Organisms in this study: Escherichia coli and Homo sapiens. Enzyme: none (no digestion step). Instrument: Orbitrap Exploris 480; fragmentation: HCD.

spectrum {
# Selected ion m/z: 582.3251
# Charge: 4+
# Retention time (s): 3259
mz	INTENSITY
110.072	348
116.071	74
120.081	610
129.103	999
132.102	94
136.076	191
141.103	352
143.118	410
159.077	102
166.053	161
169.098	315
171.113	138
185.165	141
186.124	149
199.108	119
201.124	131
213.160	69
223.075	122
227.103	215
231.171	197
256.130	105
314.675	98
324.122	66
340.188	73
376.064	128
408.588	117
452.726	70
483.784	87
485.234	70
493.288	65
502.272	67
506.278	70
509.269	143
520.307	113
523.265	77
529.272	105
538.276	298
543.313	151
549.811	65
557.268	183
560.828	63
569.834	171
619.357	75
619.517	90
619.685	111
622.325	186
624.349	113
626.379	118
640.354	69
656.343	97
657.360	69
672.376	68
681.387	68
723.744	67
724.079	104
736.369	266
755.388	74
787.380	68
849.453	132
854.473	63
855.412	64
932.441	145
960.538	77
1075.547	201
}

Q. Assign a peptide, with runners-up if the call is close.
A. {"PASTGAAKAVGKVIPELNGKLTGM[Oxidation]": "99%"}

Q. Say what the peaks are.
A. 141.10 -> a2; 159.08 -> y2-CH4SO; 166.05 -> y1; 169.10 -> b2; 223.08 -> y2; 256.13 -> b3; 324.12 -> y3; 340.19 -> int. IPE; 485.23 -> b6; 493.29 -> b16³⁺; 506.28 -> y10-CH4SO²⁺; 529.27 -> y10-H2O²⁺; 538.28 -> y10²⁺; 560.83 -> b13-H2O²⁺; 569.83 -> b13²⁺; 622.33 -> y6; 626.38 -> b14²⁺; 736.37 -> y7; 849.45 -> y8; 854.47 -> b10; 1075.55 -> y10

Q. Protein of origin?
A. Glyceraldehyde-3-phosphate dehydrogenase (GAPDH, P04406, Homo sapiens), residues 208 to 231.

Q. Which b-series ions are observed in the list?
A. b2, b3, b6, b10, b13, b14 and b16.

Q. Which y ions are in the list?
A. y1, y2, y3, y6, y7, y8 and y10.